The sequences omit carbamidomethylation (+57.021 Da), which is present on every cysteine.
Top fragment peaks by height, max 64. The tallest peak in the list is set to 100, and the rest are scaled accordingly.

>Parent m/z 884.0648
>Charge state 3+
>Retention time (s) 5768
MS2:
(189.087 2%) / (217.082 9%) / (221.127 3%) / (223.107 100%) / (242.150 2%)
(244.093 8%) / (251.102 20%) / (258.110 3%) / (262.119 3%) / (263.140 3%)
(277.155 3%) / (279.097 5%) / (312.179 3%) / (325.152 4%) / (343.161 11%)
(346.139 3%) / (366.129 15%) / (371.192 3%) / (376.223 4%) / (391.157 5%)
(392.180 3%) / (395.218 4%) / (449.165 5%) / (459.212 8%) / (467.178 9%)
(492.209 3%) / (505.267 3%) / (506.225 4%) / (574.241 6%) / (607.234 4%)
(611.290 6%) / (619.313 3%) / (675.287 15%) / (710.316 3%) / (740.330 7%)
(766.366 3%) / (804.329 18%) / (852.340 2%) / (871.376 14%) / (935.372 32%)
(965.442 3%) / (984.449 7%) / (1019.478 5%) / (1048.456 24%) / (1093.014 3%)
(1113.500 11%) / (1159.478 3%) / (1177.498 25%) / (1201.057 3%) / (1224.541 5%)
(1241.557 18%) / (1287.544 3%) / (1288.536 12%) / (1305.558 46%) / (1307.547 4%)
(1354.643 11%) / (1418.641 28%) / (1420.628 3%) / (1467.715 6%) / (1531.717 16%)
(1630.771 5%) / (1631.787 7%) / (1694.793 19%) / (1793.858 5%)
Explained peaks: 312.18 -> y2 | 459.21 -> y3 | 574.24 -> y4 | 675.29 -> y5 | 804.33 -> y6 | 935.37 -> y7 | 1048.46 -> y8 | 1177.50 -> y9 | 1305.56 -> y10 | 1418.64 -> y11 | 1531.72 -> y12 | 766.37 -> y12²⁺ | 1694.79 -> y13 | 1793.86 -> y14 | 251.10 -> b2 | 366.13 -> b3 | 467.18 -> b4 | 395.22 -> y3-CH4SO | 611.29 -> y5-CH4SO | 740.33 -> y6-CH4SO | 871.38 -> y7-CH4SO | 1113.50 -> y9-CH4SO | 1159.48 -> y9-H2O | 1241.56 -> y10-CH4SO | 1287.54 -> y10-H2O | 1288.54 -> y10-NH3 | 1354.64 -> y11-CH4SO | 449.17 -> b4-H2O | 223.11 -> a2 | 189.09 -> int. DT-CO | 217.08 -> int. DT | 242.15 -> int. IQ | 244.09 -> int. NE | 258.11 -> int. QE | 262.12 -> int. FN | 263.14 -> int. VY | 277.16 -> int. YL | 279.10 -> int. YD | 325.15 -> int. NEV-H2O | 343.16 -> int. NEV | 371.19 -> int. IQE | 376.22 -> int. VYL | 392.18 -> int. EVY | 492.21 -> int. TFNE | 505.27 -> int. EVYL | 506.23 -> int. NEVY
Assignment: SYDTFNEVYLIQELMETDM[+15.9949]HR (99%)
Chemical formula: C115H172N28O40S2; Monoisotopic mass: 2649.1727 Da; Backbone bonds with an ion: 16 of 20; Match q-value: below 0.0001

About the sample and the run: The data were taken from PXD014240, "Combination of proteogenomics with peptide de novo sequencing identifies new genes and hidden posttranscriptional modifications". Organism(s): Sordaria macrospora. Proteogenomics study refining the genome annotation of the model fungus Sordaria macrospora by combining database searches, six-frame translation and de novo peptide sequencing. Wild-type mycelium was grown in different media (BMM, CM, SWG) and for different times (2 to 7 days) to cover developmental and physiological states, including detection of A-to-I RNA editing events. The digesting enzyme was trypsin.